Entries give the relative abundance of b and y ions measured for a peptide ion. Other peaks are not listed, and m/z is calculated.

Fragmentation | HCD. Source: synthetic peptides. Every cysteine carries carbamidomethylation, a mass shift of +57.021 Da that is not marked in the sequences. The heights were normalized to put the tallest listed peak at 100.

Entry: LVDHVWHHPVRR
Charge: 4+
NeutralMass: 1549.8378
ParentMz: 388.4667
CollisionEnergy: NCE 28
msms:
- [175.1190, 21, "y1"]
- [213.1598, 6, "b2"]
- [233.1264, 4, "b4 2+"]
- [264.1743, 28, "y4 2+"]
- [267.8246, 4, "y6 3+"]
- [329.8510, 2, "y7 3+"]
- [332.7037, 24, "y5 2+"]
- [362.8738, 2, "y8 3+"]
- [401.2332, 24, "y6 2+"]
- [408.5601, 80, "y9 3+"]
- [430.2885, 2, "y3"]
- [444.2298, 2, "b7 2+"]
- [446.9024, 100, "y10 3+"]
- [465.2456, 6, "b4"]
- [479.9252, 96, "y11 3+"]
- [494.2728, 95, "y7 2+"]
- [527.3412, 36, "y4"]
- [543.8070, 83, "y8 2+"]
- [612.3365, 22, "y9 2+"]
- [664.4001, 3, "y5"]
- [669.8500, 20, "y10 2+"]

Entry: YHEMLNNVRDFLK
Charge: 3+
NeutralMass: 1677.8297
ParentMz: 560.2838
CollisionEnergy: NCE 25
msms:
- [147.1128, 15, "y1"]
- [260.1969, 1, "y2"]
- [301.1295, 44, "b2"]
- [407.2653, 6, "y3"]
- [430.1721, 8, "b3"]
- [503.2774, 3, "y8 2+"]
- [561.2126, 2, "b4"]
- [579.2797, 1, "b9 2+"]
- [625.3397, 15, "y10 2+"]
- [636.7932, 15, "b10 2+"]
- [674.2966, 1, "b5"]
- [678.3933, 1, "y5"]
- [689.8610, 100, "y11 2+"]
- [710.3273, 13, "b11 2+"]
- [758.3904, 7, "y12 2+"]
- [766.8694, 13, "b12 2+"]
- [788.3396, 1, "b6"]
- [891.5047, 1, "y7"]
- [1118.6317, 1, "y9"]

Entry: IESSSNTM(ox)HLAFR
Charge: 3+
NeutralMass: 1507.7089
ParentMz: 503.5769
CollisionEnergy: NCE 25
msms:
- [175.1190, 1, "y1"]
- [243.1339, 20, "b2"]
- [322.1874, 2, "y2"]
- [330.1660, 1, "b3"]
- [393.2245, 3, "y3"]
- [395.7051, 1, "y6 2+"]
- [446.2289, 1, "y7 2+"]
- [503.2504, 7, "y8 2+"]
- [506.3085, 2, "y4"]
- [546.7664, 7, "y9 2+"]
- [590.2824, 10, "y10 2+"]
- [633.7984, 100, "y11 2+"]
- [643.3674, 3, "y5"]
- [698.3197, 36, "y12 2+"]
- [790.4028, 1, "y6"]
- [891.4506, 2, "y7"]
- [1005.4935, 1, "y8"]

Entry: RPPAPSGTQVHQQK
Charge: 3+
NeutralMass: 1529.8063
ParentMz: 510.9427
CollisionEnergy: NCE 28
msms:
- [147.1128, 20, "y1"]
- [211.6292, 2, "b4 2+"]
- [254.1611, 8, "b2"]
- [260.1555, 7, "b5 2+"]
- [270.6481, 30, "y4 2+"]
- [275.1714, 12, "y2"]
- [303.6715, 6, "b6 2+"]
- [320.1823, 21, "y5 2+"]
- [332.1823, 5, "b7 2+"]
- [382.7061, 40, "b8 2+"]
- [384.2116, 15, "y6 2+"]
- [403.2299, 29, "y3"]
- [422.2510, 81, "b4"]
- [434.7354, 17, "y7 2+"]
- [446.7354, 30, "b9 2+"]
- [463.2462, 16, "y8 2+"]
- [496.2696, 29, "b10 2+"]
- [540.2889, 100, "y4"]
- [555.2885, 29, "y10 2+"]
- [564.7991, 49, "b11 2+"]
- [590.8071, 2, "y11 2+"]
- [606.3358, 23, "b6"]
- [628.8284, 42, "b12 2+"]
- [639.3573, 72, "y5"]
- [663.3573, 46, "b7"]
- [687.8599, 54, "y13 2+"]
- [692.8577, 63, "b13 2+"]
- [764.4050, 33, "b8"]
- [767.4158, 32, "y6"]
- [868.4636, 7, "y7"]
- [892.4636, 42, "b9"]
- [925.4850, 13, "y8"]
- [991.5320, 23, "b10"]
- [1012.5170, 10, "y9"]
- [1109.5698, 3, "y10"]
- [1128.5908, 3, "b11"]

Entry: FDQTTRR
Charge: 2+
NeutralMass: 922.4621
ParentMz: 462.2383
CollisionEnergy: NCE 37
msms:
- [175.1190, 90, "y1"]
- [331.1906, 100, "y5 2+"]
- [388.7041, 17, "y6 2+"]
- [533.3154, 11, "y4"]